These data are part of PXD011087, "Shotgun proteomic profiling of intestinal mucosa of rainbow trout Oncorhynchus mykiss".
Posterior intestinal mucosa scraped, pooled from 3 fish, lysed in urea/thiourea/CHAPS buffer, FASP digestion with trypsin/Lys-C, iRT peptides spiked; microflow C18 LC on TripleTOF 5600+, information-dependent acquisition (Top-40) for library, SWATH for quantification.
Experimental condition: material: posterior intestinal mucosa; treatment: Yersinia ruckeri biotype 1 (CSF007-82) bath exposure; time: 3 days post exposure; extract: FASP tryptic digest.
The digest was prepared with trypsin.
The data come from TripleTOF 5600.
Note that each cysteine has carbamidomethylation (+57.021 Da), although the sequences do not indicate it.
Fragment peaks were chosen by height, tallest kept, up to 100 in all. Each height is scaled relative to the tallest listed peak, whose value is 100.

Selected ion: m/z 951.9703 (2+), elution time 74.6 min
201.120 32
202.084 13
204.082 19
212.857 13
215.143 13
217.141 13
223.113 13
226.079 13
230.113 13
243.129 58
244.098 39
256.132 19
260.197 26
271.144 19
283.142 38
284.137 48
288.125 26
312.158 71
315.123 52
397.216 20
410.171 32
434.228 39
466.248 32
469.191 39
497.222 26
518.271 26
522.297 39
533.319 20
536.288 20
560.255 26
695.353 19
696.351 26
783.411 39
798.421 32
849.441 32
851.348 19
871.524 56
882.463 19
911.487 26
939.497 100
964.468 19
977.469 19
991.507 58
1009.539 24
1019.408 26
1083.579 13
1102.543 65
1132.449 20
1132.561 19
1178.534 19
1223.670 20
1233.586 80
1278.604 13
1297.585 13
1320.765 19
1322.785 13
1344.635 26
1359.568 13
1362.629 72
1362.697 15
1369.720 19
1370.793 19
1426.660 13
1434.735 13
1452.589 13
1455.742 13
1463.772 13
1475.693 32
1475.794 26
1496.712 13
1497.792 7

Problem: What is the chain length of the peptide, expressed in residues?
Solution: 16 amino acid residues.

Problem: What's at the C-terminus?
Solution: K (lysine).

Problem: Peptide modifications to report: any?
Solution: Modifications to report: none.

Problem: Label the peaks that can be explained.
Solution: y8 (939.497) | y10 (1233.586) | y11 (1362.629) | y9 (1102.543) | y4 (522.297) | y6 (783.411) | FFD internal (410.171) | y2 (260.197) | y11-H2O (1344.635) | y7 (882.463)

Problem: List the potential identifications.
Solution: IAQDLEMYGVNFFDIK
Confidence in the match: 99%

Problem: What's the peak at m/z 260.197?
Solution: Ion: y2. m/z: 260.197. Corresponds to the last 2 residues (IK), charge 1+.